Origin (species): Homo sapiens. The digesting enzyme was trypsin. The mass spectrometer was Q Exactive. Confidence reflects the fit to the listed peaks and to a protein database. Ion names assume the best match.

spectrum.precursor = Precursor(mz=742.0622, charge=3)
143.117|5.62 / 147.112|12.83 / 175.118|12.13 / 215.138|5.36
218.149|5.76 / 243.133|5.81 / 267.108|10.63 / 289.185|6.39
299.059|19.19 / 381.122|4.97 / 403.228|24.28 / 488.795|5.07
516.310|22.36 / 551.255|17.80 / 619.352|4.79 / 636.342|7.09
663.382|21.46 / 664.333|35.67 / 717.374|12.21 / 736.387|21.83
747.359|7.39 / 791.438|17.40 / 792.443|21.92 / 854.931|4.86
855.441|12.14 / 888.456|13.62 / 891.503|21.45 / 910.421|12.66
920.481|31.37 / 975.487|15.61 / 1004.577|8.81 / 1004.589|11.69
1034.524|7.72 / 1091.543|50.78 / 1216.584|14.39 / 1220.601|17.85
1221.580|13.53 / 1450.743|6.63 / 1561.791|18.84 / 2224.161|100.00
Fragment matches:
143.117 a2
147.112 y1
215.138 int LE-CO
218.149 y2
243.133 int LE
267.108 int EH
289.185 y3
403.228 y4
516.310 y5
551.255 b5
636.342 a6
663.382 y6
664.333 b6
717.374 b13++
736.387 p-NH3+++
791.438 y7
854.931 b15++
891.503 b8
920.481 y8
1004.589 b9
1034.524 y9
1091.543 y10
1561.791 b14
2224.161 p
Plausible peptides:
#1 LGEHNIKVLEGNEQFINAAK (0.99)
Modified residues: none
Formula: C98H158N28O31
Monoisotopic mass: 2223.1648 Da
Error: -0.0 ppm
Matched intensity: 72%
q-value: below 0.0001